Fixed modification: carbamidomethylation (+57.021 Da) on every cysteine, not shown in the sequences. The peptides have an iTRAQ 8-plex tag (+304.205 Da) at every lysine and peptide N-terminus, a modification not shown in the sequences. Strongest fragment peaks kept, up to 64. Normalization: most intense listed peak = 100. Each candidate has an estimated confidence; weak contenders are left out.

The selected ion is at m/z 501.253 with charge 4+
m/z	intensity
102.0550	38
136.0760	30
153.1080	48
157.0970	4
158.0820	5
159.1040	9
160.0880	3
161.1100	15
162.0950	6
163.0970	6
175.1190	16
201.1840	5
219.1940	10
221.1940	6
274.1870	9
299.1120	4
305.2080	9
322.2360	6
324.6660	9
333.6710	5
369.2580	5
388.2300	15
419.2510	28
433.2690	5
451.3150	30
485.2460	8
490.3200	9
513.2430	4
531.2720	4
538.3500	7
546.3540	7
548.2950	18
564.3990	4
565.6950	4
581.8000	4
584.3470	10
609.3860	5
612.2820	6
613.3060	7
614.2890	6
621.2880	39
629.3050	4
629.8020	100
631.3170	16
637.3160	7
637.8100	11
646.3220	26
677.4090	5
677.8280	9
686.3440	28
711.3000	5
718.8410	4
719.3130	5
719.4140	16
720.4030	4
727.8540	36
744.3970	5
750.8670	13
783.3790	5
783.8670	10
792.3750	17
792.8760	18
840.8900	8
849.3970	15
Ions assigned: y1+ at 175.1190, y2+ at 274.1870, y3+ at 388.2300, y5+ at 631.3170, y6+ at 744.3970, y9++ at 581.8000, y10++ at 646.3220, y11++ at 727.8540, y12++ at 792.3750, b1+ at 419.2510, b2+ at 548.2950, b7++ at 629.8020, b8++ at 686.3440, b9++ at 750.8670, y4-NH3+ at 485.2460, y5-H2O+ at 613.3060, y5-NH3+ at 614.2890, y10-H2O++ at 637.3160, y10-NH3++ at 637.8100, y11-H2O++ at 718.8410, y12-NH3++ at 783.8670, b2-NH3+ at 531.2720, b7-NH3++ at 621.2880, b8-NH3++ at 677.8280, E immonium at 102.0550, Y immonium at 136.0760, y12++ iso1 at 792.8760
ID: NEYERFDLENNVR
Certainty: 99%
Formula: C79[13C]7H132N25[15N]O29
Monoisotopic mass: 2000.9859 Da
Matched intensity: 62%
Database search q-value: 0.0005
From protein: Phosphomannomutase (PTTT1_LOCUS18831, A0A8J9SUG9)

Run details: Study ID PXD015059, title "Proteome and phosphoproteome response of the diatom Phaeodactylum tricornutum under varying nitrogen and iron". In terms of species, the sample is from Phaeodactylum tricornutum. Experimental condition: material: cells. The digestion used trypsin. Mass spectrometer used: LTQ Orbitrap Velos.